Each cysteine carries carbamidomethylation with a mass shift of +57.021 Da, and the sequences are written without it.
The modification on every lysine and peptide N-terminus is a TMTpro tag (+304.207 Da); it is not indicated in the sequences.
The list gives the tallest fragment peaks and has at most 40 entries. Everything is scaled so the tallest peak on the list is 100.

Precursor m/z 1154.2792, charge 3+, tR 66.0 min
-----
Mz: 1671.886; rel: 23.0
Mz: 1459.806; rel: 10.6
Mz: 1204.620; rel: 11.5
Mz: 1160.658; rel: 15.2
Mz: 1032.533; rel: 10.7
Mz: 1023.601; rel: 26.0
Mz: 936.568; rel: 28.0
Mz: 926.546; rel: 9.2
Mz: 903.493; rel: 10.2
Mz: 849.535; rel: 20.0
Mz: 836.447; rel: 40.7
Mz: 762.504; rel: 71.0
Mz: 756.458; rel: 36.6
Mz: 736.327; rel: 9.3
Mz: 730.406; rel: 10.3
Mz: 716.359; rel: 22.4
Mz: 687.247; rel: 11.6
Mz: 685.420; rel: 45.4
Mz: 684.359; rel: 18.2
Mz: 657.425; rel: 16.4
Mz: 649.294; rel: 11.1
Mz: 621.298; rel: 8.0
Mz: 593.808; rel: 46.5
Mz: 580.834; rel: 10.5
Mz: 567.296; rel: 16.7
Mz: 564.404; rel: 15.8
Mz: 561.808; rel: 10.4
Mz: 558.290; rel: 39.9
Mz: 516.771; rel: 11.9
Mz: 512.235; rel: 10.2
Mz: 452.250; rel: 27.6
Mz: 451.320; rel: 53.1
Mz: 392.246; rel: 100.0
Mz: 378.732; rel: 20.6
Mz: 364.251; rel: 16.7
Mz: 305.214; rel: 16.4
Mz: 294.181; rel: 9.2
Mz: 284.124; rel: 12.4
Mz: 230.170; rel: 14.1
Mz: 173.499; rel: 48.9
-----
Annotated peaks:
y1+ 451.320
y2+ 564.404
y4+ 762.504
y5+ 849.535
y6+ 936.568
y7+ 1023.601
y8+ 1160.658
y8++ 580.834
y11+ 1459.806
y11++ 730.406
y13+ 1671.886
y13++ 836.447
b1+ 392.246
b4+ 685.420
b5+ 756.458
b6+ 903.493
b7+ 1032.533
b9+ 1204.620
a1+ 364.251
a4+ 657.425
internal PDA 284.124
internal PPV 294.181
internal PDALD 512.235
internal PDALDH 649.294
cleaved tag 305.214
Suggested sequence: SPPVAM[Oxidation]ETASTGVAAVPDALDHSSSPTLK [0.99]
Formula: C137[13C]14H248N34[15N]4O51S
Intensity explained: 67%
Cleavages seen: 15 of 28
Protein match: Reticulon-1 (Rtn1, Q64548)
Location: 68-96
Organism: Rattus norvegicus
Precursor neutral mass: 3459.816 Da
Order not fixed by the main ion series: P2-V4, T8-A9, S10-V16, P17-D18, A19-D21, P26-T27

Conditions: The origin of the sample is Rattus norvegicus. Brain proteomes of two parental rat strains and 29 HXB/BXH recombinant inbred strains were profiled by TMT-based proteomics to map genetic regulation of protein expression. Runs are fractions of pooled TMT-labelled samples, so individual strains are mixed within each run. Sample conditions: material: whole brain. Digestion protease: trypsin. How were the spectra acquired? On Orbitrap Fusion, using HCD.